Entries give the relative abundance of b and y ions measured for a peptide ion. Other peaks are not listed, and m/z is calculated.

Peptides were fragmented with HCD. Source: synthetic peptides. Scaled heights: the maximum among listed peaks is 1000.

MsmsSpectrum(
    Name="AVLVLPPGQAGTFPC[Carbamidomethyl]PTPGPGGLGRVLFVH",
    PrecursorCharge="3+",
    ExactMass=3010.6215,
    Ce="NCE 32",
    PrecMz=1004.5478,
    peaks=[(156.077, 160, "y1"), (171.113, 145, "b2"), (284.197, 685, "b3"), (383.265, 469, "b4"), (402.214, 35, "y3"), (496.349, 49, "b5"), (576.338, 30, "y11++"), (653.375, 98, "y13++"), (827.489, 32, "y7"), (880.967, 38, "y17++"), (1005.025, 143, "y19++"), (1161.594, 54, "y23++"), (1210.121, 81, "y24++"), (1258.647, 1000, "y25++"), (1305.715, 145, "b27++"), (1305.743, 145, "y13"), (1315.189, 35, "y26++")]
)

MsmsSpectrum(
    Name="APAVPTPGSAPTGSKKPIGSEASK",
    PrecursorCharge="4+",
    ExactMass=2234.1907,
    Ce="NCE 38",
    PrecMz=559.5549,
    peaks=[(147.113, 387, "y1"), (169.097, 993, "b2"), (234.145, 241, "y2"), (240.134, 1000, "b3"), (305.182, 205, "y3"), (339.203, 618, "b4"), (394.711, 180, "y8++"), (434.225, 99, "y4"), (462.924, 319, "y14+++"), (521.257, 92, "y5"), (537.303, 224, "b6"), (566.972, 328, "y18+++"), (578.278, 361, "y6"), (594.833, 107, "y12++"), (645.357, 241, "y13++"), (691.362, 86, "y7"), (693.883, 936, "y14++"), (729.402, 80, "y15++"), (772.918, 182, "y16++"), (772.925, 182, "b17++"), (788.415, 927, "y8"), (801.428, 427, "y17++"), (849.955, 572, "y18++"), (900.479, 97, "y19++"), (916.510, 147, "y9")]
)

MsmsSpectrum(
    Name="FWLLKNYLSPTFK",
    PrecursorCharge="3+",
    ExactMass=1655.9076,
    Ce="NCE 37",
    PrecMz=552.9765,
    peaks=[(147.113, 262, "y1"), (246.644, 92, "y4++"), (294.181, 538, "y2"), (334.155, 762, "b2"), (395.229, 180, "y3"), (447.239, 178, "b3"), (492.282, 1000, "y4"), (549.303, 293, "y9++"), (560.323, 20, "b4"), (579.314, 946, "y5"), (605.845, 32, "y10++"), (662.387, 70, "y11++"), (692.398, 366, "y6"), (755.427, 62, "y12++"), (802.461, 107, "b6"), (855.461, 334, "y7"), (965.524, 78, "b7"), (969.504, 639, "y8"), (1097.599, 233, "y9"), (1210.683, 89, "y10")]
)

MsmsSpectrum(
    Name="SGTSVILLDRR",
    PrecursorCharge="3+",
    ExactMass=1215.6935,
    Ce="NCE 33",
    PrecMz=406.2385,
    peaks=[(145.061, 315, "b2"), (166.114, 521, "y2++"), (175.119, 563, "y1"), (223.627, 22, "y3++"), (246.108, 93, "b3"), (280.169, 61, "y4++"), (331.220, 648, "y2"), (336.711, 276, "y5++"), (393.253, 824, "y6++"), (442.787, 578, "y7++"), (446.247, 64, "y3"), (486.303, 1000, "y8++"), (536.827, 460, "y9++"), (559.331, 80, "y4"), (565.338, 415, "y10++"), (672.415, 118, "y5"), (785.499, 46, "y6"), (884.568, 7, "y7")]
)

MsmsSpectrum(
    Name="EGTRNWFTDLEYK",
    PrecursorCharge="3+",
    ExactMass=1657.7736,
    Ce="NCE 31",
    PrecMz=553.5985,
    peaks=[(147.113, 114, "y1"), (310.176, 409, "y2"), (439.219, 85, "y3"), (552.303, 257, "y4"), (558.263, 43, "b5"), (667.330, 343, "y5"), (736.862, 24, "y11++"), (744.342, 263, "b6"), (765.373, 118, "y12++"), (768.377, 1000, "y6"), (915.446, 227, "y7")]
)

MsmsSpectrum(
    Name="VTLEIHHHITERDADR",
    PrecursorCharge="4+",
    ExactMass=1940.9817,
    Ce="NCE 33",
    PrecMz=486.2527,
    peaks=[(175.119, 637, "y1"), (181.095, 105, "y3++"), (201.123, 540, "b2"), (316.659, 73, "y5++"), (361.183, 154, "y3"), (415.730, 74, "b7++"), (417.206, 237, "y10+++"), (431.704, 119, "y7++"), (462.892, 369, "y11+++"), (488.246, 137, "y8++"), (500.587, 364, "y12+++"), (543.601, 368, "y13+++"), (556.776, 504, "y9++"), (581.296, 1000, "y14+++"), (614.978, 820, "y15+++"), (625.305, 933, "y10++"), (693.835, 570, "y11++"), (750.377, 331, "y12++"), (814.898, 346, "y13++")]
)

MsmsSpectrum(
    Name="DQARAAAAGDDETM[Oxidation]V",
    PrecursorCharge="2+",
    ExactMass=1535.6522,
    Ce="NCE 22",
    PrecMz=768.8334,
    peaks=[(244.093, 82, "b2"), (265.122, 719, "y2"), (315.130, 37, "b3"), (366.169, 506, "y3"), (471.231, 97, "b4"), (495.212, 54, "y4"), (521.731, 25, "b11++"), (542.268, 95, "b5"), (586.252, 85, "b12++"), (610.239, 78, "y5"), (613.305, 461, "b6"), (636.776, 322, "b13++"), (647.291, 62, "y13++"), (684.342, 560, "b7"), (710.294, 1000, "b14++"), (711.320, 30, "y14++"), (725.266, 50, "y6"), (755.379, 635, "b8"), (782.287, 361, "y7"), (812.401, 97, "b9"), (853.324, 392, "y8"), (924.362, 265, "y9"), (927.428, 157, "b10"), (995.399, 47, "y10"), (1042.455, 134, "b11"), (1066.436, 42, "y11"), (1171.497, 430, "b12"), (1222.537, 28, "y12"), (1272.545, 466, "b13"), (1293.574, 41, "y13")]
)

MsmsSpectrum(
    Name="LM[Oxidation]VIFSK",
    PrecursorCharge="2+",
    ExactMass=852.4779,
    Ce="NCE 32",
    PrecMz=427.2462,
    peaks=[(147.113, 287, "y1"), (234.145, 723, "y2"), (261.127, 437, "b2"), (360.195, 376, "b3"), (370.704, 22, "y6++"), (381.213, 1000, "y3"), (473.279, 34, "b4"), (494.297, 396, "y4"), (593.366, 679, "y5"), (740.401, 324, "y6")]
)

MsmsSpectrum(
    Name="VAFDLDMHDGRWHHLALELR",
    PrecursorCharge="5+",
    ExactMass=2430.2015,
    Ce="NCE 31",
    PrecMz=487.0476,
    peaks=[(171.113, 235, "b2"), (175.119, 115, "y1"), (288.203, 385, "y2"), (417.246, 88, "y3"), (426.259, 213, "y7++"), (433.208, 18, "b4"), (463.262, 95, "y11+++"), (494.788, 23, "y8++"), (501.604, 20, "y12+++"), (530.330, 185, "y4"), (547.290, 213, "y13+++"), (590.970, 264, "y14+++"), (601.367, 466, "y5"), (629.313, 392, "y15+++"), (667.008, 609, "y16+++"), (694.389, 192, "y11++"), (705.350, 1000, "y17+++"), (714.451, 271, "y6"), (751.902, 198, "y12++"), (754.373, 153, "y18+++"), (820.432, 146, "y13++"), (851.510, 78, "y7"), (885.952, 62, "y14++"), (943.466, 83, "y15++"), (988.569, 16, "y8")]
)

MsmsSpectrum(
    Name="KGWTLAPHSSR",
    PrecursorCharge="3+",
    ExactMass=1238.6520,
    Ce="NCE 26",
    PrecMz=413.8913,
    peaks=[(175.119, 37, "y1"), (186.124, 38, "b2"), (243.625, 190, "y4++"), (262.151, 45, "y2"), (292.151, 779, "y5++"), (293.671, 9, "b5++"), (327.670, 123, "y6++"), (329.190, 13, "b6++"), (349.183, 443, "y3"), (372.203, 31, "b3"), (384.212, 70, "y7++"), (434.735, 172, "y8++"), (446.245, 41, "b8++"), (473.251, 113, "b4"), (486.242, 362, "y4"), (489.761, 8, "b9++"), (527.775, 72, "y9++"), (533.277, 11, "b10++"), (556.286, 226, "y10++"), (583.295, 1000, "y5"), (586.335, 182, "b5"), (654.332, 307, "y6"), (657.372, 243, "b6"), (754.425, 41, "b7"), (767.416, 167, "y7"), (868.464, 157, "y8")]
)

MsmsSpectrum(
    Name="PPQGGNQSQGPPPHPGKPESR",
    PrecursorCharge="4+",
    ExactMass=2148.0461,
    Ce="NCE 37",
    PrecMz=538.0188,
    peaks=[(175.119, 91, "y1"), (195.113, 111, "b2"), (262.151, 393, "y2"), (323.171, 181, "b3"), (380.193, 83, "b4"), (385.711, 212, "y7++"), (400.216, 67, "y11+++"), (437.214, 96, "b5"), (454.241, 178, "y8++"), (488.246, 349, "y4"), (502.767, 165, "y9++"), (551.294, 773, "y10++"), (599.820, 388, "y11++"), (628.331, 536, "y12++"), (673.363, 147, "y6"), (679.316, 331, "b7"), (692.360, 64, "y13++"), (735.876, 74, "y14++"), (770.416, 1000, "y7"), (907.474, 111, "y8"), (1004.527, 371, "y9"), (1101.580, 396, "y10")]
)

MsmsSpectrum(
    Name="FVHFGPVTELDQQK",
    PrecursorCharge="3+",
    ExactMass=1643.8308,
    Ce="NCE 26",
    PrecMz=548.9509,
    peaks=[(147.113, 69, "y1"), (247.144, 14, "b2"), (275.171, 80, "y2"), (294.650, 12, "b5++"), (316.174, 82, "y5++"), (343.176, 349, "b6++"), (380.695, 30, "y6++"), (384.203, 144, "b3"), (392.711, 96, "b7++"), (403.230, 112, "y3"), (431.219, 173, "y7++"), (443.235, 199, "b8++"), (507.756, 113, "b9++"), (518.257, 757, "y4"), (529.280, 14, "y9++"), (531.271, 133, "b4"), (588.293, 236, "b5"), (621.811, 34, "b11++"), (631.341, 1000, "y5"), (685.346, 90, "b6"), (699.854, 11, "y12++"), (760.384, 603, "y6"), (784.414, 617, "b7"), (861.431, 633, "y7"), (885.462, 155, "b8"), (960.500, 12, "y8"), (1014.504, 261, "b9")]
)

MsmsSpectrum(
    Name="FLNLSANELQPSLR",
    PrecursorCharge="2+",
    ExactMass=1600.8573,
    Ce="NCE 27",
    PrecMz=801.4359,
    peaks=[(175.119, 79, "y1"), (261.160, 189, "b2"), (288.203, 30, "y2"), (375.203, 515, "b3"), (472.288, 1000, "y4"), (488.287, 91, "b4"), (575.319, 49, "b5"), (600.346, 258, "y5"), (646.356, 28, "b6"), (671.360, 34, "y12++"), (713.430, 223, "y6"), (842.473, 127, "y7"), (889.441, 67, "b8"), (956.516, 430, "y8"), (1002.525, 38, "b9"), (1027.553, 476, "y9"), (1114.585, 958, "y10"), (1130.584, 71, "b10"), (1227.669, 247, "y11"), (1341.712, 214, "y12")]
)